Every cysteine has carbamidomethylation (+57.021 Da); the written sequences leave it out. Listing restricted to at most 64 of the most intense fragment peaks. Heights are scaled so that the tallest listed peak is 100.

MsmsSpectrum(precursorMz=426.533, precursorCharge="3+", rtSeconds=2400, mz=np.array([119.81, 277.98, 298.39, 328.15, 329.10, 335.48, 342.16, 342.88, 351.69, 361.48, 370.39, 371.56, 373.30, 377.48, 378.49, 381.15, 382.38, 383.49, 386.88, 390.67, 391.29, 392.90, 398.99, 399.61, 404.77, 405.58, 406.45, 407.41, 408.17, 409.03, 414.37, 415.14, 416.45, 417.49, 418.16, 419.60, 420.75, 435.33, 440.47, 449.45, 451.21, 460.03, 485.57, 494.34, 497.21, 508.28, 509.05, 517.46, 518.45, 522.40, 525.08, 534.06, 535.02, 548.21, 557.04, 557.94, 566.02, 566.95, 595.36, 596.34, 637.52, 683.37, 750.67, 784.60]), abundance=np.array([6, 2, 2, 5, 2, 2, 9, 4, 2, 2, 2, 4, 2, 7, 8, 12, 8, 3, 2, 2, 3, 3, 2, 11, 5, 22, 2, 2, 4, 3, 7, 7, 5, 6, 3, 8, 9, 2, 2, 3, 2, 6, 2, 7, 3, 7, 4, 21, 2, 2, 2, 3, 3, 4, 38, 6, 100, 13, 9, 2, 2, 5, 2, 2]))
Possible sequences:
1. FPDHGETLSM[Oxidation]K (prob. 0.99)
Modified residues: oxidation on M10 | Cleavages seen: 6 of 10 | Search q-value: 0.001 | Source protein: N-terminal acetyltransferase A complex auxiliary subunit NAA15 (NAA15, Q8VZM1) | Organism: Arabidopsis thaliana
Peak identities: 342.16: b6++ or b3-H2O, 381.15: y3, 391.29: y7++, 392.90: b7++, 420.75: parent-H2O+++, 449.45: b8++, 494.34: y4, 497.21: b4, 517.46: y9++, 557.04: y10-H2O++ or b10-H2O++, 566.02: y10++, 595.36: y5, 596.34: y5 M+1, 683.37: b6

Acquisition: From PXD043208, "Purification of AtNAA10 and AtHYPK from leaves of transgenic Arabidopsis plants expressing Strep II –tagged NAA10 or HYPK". The sample derives from Arabidopsis thaliana. Strep II-tagged NAA10 (in Col-0 background) and HYPK (in hypk-3 mutant background) were expressed in transgenic Arabidopsis, and the tagged proteins were affinity-purified from leaves of six-week-old short-day soil-grown plants to identify interaction partners of the N-terminal acetyltransferase A complex by mass spectrometry. Recorded for this sample: material: leaf; time: 6 weeks after germination; medium: soil, short-day; extract: Strep-Tactin XT affinity pull-down eluate. The proteins underwent trypsin digestion. Peptides were fragmented with CID and the spectra were recorded on Q Exactive HF. Fragment masses are of low resolution, good to about 0.5 m/z.